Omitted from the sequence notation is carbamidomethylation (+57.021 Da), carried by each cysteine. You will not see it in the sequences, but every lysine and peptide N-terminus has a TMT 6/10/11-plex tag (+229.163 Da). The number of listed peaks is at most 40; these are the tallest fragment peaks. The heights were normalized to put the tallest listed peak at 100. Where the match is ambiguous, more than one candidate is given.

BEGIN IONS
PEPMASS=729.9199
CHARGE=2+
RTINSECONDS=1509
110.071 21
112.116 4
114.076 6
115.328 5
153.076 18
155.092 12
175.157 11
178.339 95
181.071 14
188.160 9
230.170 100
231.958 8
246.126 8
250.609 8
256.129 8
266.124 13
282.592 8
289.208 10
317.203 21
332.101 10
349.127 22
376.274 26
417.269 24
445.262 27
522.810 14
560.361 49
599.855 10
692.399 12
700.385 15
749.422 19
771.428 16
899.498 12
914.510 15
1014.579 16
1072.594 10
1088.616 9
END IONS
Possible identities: {"SQPSAAQPSK": "99%"}
Precursor error: +0.6 ppm
Share of listed intensity explained: 46%
Cleavages seen: 6 of 9
Species: Homo sapiens
Observed mass: 1457.825 Da
Order taken from the database: P3-A5, P8-S9
Interpreted peaks: y(1) at 376.274 | y(3) at 560.361 | y(8) at 1014.579 | b(1) at 317.203 | b(2) at 445.262 | b(5) at 700.385 | b(6) at 771.428 | a(1) at 289.208 | a(2) at 417.269 | int PSA at 256.129 | cleaved tag at 230.170

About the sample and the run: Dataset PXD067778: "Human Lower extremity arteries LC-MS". Organism(s): Homo sapiens. Recorded for this sample: material: lower extremity artery. Protein digestion was performed with trypsin. Run on TripleTOF 5600, fragmented with HCD.